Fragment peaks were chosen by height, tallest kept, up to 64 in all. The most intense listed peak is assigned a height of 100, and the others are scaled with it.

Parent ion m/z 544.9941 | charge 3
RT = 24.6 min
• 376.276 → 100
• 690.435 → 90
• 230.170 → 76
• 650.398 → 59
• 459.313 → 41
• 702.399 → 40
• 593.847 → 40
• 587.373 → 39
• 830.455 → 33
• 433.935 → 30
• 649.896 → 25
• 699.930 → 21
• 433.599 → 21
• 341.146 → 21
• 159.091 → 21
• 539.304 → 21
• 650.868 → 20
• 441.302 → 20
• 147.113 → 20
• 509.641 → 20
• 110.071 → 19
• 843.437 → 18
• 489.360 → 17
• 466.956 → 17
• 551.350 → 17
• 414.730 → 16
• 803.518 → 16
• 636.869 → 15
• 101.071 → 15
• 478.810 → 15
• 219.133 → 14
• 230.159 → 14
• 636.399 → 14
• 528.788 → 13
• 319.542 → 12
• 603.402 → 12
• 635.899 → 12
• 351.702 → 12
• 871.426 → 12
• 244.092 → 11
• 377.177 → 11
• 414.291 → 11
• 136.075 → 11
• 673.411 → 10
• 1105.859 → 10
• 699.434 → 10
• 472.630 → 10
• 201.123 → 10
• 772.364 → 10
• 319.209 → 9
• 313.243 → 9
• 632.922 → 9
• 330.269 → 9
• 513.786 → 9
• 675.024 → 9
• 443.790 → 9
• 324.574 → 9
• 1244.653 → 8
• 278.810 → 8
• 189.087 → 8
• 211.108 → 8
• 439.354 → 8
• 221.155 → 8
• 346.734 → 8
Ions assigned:
* 376.276 = y1
* 489.360 = y2
* 603.402 = y3
* 690.435 = y4
* 803.518 = y5
* 459.313 = b2
* 230.159 = b2²⁺
* 587.373 = b3
* 702.399 = b4
* 351.702 = b4²⁺
* 830.455 = b5
* 673.411 = y4-NH3
* 441.302 = b2-H2O
* 221.155 = b2-H2O²⁺
* 330.269 = a1
* 101.071 = imm Q
* 230.170 = intact tag
Best match: K[TMT6plex]TQDQISNIK[TMT6plex]
Estimated probability: 98%
Mods: a TMT 6/10/11-plex tag on K1 and a TMT 6/10/11-plex tag on K10 | Theoretical neutral mass: 1631.9612 Da | Precursor error: -0.5 ppm | Explained intensity: 44% | Bond coverage: 8 of 9 | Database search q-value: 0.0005 | Protein's organism: Felis catus | Order not fixed by the main ion series: K1-T2

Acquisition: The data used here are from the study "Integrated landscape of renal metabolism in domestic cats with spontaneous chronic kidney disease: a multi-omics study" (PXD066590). The sample was sourced from Felis catus. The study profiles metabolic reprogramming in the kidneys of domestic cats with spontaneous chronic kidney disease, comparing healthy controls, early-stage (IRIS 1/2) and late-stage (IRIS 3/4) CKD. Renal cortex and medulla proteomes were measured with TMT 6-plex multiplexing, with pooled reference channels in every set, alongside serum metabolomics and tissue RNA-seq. The sample: material: kidney medulla. Digestion of the proteins employed trypsin. Instrument | Orbitrap Fusion Lumos.